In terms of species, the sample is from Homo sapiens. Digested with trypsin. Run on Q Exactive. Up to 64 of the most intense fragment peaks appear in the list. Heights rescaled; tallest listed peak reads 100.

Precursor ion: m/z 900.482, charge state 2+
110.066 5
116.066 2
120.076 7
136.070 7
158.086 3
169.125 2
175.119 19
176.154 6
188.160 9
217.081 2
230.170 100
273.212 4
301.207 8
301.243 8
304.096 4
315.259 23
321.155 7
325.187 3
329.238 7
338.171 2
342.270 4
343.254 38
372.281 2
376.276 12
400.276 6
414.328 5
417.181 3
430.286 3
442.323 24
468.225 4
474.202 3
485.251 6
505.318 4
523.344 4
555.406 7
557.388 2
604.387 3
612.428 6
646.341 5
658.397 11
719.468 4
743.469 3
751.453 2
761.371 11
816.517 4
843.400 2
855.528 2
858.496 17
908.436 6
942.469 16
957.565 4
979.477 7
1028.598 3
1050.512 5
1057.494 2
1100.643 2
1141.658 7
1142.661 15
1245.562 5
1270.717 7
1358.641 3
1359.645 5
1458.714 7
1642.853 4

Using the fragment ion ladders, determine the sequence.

A precursor at m/z 900.482 with charge 2+ means a neutral mass of 1798.949 Da.

y-ion ladder, read starting at the C-terminus, from H2O plus a proton (19.018):
y1 175.119: +156.101 = R
y3 485.251: +310.132 = a gap (could be F + Y, in either order)
y 843.400: +358.149 = a stretch that the mass alone does not identify
y 942.469: +99.069 = V
y 1057.494: +115.025 = D
y 1245.562: +188.068 = a gap (could be G + M, or S + T, in either order)
y 1358.641: +113.079 = L/I
From the last y ion to the whole peptide (MH+): 441.32 = a gap (could be L/I + V, after taking off the terminal +229.16, in either order)

b ladder, starting at 1.007 for a proton, read from the N-terminus:
b1 343.254: +342.247 = L/I with the terminal +229.16
b2 442.323: +99.069 = V
b3 555.406: +113.083 = L/I
b4 612.428: +57.022 = G
b5 743.469: +131.041 = M
b6 858.496: +115.027 = D
b7 957.565: +99.069 = V
b8 1028.598: +71.033 = A

Between the cleavages of b 1028.598 and y 485.251, by the precursor mass: 287.12 = a gap (could be T + W, in either order)

These steps get as far as (tmt)-LVLGMDVA<287.12><310.132>R, leaving the gaps open. L = Leu or Ile.

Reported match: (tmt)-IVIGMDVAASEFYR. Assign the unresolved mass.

287.12 Da is ASE, whose residues add up to 287.112.
310.132 Da is FY, whose residues add up to 310.132.
Calculated mass 1798.949 Da; observed 1798.949 Da.

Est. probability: 0.99
Peaks accounted for:
  175.119 y1
  485.251 y3
  843.400 y7
  942.469 y8
  1057.494 y9
  1245.562 y11
  1358.641 y12
  343.254 b1
  442.323 b2
  555.406 b3
  612.428 b4
  743.469 b5
  858.496 b6
  957.565 b7
  1028.598 b8
  321.155 y2-NH3
  468.225 y3-NH3
  315.259 a1
  414.328 a2
  304.096 int. GMD
  417.181 int. IGMD
  230.170 tag ion